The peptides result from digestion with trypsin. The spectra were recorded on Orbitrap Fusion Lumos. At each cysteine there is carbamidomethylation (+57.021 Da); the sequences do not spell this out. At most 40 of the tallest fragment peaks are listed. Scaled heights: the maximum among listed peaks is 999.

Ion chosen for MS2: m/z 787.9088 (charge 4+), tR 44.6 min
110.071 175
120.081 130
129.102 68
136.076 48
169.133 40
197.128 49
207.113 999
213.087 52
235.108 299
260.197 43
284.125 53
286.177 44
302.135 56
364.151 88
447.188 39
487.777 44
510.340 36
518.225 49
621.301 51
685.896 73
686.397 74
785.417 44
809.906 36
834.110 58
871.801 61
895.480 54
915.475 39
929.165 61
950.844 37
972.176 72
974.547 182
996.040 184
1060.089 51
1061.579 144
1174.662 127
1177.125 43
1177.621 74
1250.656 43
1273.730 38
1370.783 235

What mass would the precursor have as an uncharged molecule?
The calculation (m/z − 1.00728) × 4 returns 3147.606 Da.

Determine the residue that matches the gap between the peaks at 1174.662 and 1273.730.
The gap amounts to 99.068; the matching residue is valine (V) at residue mass 99.068.

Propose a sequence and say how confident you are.
SFETALFSM[+15.9949]KPGEISHPVLSPFGYHIIK, 99%

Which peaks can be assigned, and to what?
207.113 a2 | 235.108 b2 | 1370.783 y12 | 996.040 y18++ | 974.547 y8 | 110.071 H immonium | 1061.579 y9 | 120.081 F immonium | 1174.662 y10 | 364.151 b3 | 686.397 y12++ isotope | 1177.621 y21++ isotope | 685.896 y12++ | 972.176 y26+++ | 129.102 y1-H2O | 929.165 y25+++ | 871.801 y23+++ | 834.110 y22+++ | 302.135 int(ETA) | 895.480 y24+++ | 284.125 int(PGE) | 1060.089 y19++ | 621.301 int(PGEISH) | 197.128 int(PV) | 518.225 b5-H2O | 136.076 Y immonium | 487.777 y8++ | 286.177 int(TAL) | 260.197 y2 | 1177.125 y21++ | 1250.656 y22++ | 169.133 int(PV-CO) | 447.188 b4-H2O | 1273.730 y11 | 510.340 y4